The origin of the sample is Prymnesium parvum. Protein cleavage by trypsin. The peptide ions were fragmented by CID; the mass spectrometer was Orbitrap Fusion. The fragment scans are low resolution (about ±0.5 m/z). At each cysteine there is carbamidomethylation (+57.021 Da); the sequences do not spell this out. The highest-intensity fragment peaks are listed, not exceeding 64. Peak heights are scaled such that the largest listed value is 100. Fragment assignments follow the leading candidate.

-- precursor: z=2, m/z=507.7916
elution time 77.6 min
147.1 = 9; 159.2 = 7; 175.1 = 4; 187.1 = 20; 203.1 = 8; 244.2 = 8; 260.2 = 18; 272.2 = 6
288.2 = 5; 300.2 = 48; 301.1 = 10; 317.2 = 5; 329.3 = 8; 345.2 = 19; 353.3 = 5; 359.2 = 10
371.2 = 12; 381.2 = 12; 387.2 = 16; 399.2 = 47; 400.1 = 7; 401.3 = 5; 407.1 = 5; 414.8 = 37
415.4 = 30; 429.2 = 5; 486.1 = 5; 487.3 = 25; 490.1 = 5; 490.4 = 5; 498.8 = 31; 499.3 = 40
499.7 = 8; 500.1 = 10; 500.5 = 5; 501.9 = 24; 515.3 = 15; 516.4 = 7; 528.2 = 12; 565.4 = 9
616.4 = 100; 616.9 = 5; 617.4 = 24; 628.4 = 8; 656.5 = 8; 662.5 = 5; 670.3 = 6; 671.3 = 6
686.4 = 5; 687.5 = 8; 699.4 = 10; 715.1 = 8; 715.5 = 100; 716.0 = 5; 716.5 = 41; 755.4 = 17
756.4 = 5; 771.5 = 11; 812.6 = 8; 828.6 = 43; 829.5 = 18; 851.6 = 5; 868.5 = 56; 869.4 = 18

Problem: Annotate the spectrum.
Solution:
- 147.1: y1 +K
- 260.2: y2 +L
- 359.2: y3 +V
- 487.3: y4 +Q
- 244.2: y4²⁺
- 616.4: y5 +E
- 715.5: y6 +V
- 828.6: y7 +I
- 414.8: y7²⁺
- 187.1: b2 +AD
- 300.2: b3 +I
- 399.2: b4 +V
- 528.2: b5 +E
- 656.5: b6 +Q
- 755.4: b7 +V
- 868.5: b8 +L
- 381.2: b4-H2O
- 851.6: b8-NH3
- 159.2: a2
- 272.2: a3
- 371.2: a4
- 499.3: parent-H2O²⁺
- 400.1: b4+i
- 756.4: b7+i
- 829.5: y7+i
- 869.4: b8+i

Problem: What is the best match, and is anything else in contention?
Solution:
- ADIVEQVLK: 99%

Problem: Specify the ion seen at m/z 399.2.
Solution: m/z 399.2 represents b4, namely the first 4 residues (ADIV), charge 1+.

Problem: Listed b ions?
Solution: b2, b3, b4, b5, b6, b7 and b8.

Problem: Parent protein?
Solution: 3-hydroxy-3-methylglutaryl coenzyme A reductase (AB1Y20_021027, A0AB34JIG5), residues 254 to 262.

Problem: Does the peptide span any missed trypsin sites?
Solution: Zero missed sites.